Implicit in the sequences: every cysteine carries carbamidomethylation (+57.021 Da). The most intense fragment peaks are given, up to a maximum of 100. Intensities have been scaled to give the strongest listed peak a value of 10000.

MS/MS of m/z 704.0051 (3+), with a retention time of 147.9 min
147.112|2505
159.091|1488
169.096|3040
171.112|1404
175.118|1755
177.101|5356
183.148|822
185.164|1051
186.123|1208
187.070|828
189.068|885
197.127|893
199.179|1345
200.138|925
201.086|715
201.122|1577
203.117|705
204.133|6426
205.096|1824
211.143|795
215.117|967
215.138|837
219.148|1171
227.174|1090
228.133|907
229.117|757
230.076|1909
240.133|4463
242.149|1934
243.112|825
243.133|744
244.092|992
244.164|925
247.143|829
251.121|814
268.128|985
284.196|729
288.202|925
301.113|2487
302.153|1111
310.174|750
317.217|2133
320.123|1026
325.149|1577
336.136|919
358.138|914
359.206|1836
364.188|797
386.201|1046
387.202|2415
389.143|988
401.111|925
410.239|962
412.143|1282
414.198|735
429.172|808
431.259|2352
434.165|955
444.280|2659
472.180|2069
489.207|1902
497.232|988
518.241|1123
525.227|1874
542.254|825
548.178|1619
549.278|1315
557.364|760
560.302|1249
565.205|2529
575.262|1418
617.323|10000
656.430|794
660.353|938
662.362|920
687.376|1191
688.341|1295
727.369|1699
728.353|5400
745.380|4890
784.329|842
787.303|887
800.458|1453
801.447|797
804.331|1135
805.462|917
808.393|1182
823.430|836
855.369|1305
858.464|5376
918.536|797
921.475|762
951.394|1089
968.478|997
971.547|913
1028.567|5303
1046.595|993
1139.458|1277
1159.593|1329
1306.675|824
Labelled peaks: 147.112 [y1]; 204.133 [y2]; 317.217 [y3]; 431.259 [y4]; 560.302 [y5]; 617.323 [y6]; 745.380 [y7]; 858.464 [y8]; 971.547 [y9]; 1028.567 [y10]; 1306.675 [y12]; 205.096 [b2]; 320.123 [b3]; 434.165 [b4]; 565.205 [b5]; 804.331 [b8]; 951.394 [b9]; 1139.458 [b11]; 186.123 [y2-H2O]; 727.369 [y7-H2O]; 728.353 [y7-NH3]; 364.188 [y7-H2O++]; 548.178 [b5-NH3]; 787.303 [b8-NH3]; 177.101 [a2]; 169.096 [internal PA]; 171.112 [internal GL]; 187.070 [internal GE]; 189.068 [internal MG]; 199.179 [internal LL-CO]; 200.138 [internal NI-CO]; 227.174 [internal LL]; 228.133 [internal NI]; 230.076 [internal DN]; 240.133 [internal PAA]; 242.149 [internal LQ]; 244.092 [internal EN]; 284.196 [internal GLL]; 301.113 [internal GEN]; 302.153 [internal MGL]; 336.136 [internal FMG]; 387.202 [internal PAAF]; 414.198 [internal GENI]; 429.172 [internal QGEN]; 518.241 [internal PAAFM]; 575.262 [internal PAAFMG]
Sequence: GFDNMPAAFMGLLQGENIGK - 0.99
Mods: none; Elemental formula: C93H144N24O28S2; Precursor mass error: -4.2 ppm; Share of listed intensity explained: 63%; Bonds covered: 16 of 19; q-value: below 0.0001; Protein match: Prostaglandin reductase 1 (PTGR1, A0A671UGX6); Organism: Sparus aurata; Precursor neutral mass: 2108.993 Da

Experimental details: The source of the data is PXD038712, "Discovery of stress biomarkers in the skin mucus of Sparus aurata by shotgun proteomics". The specimen is from Sparus aurata. Sample details: material: skin mucus; treatment: hypoxia. Digestion protease: trypsin. Acquisition was done on Q Exactive.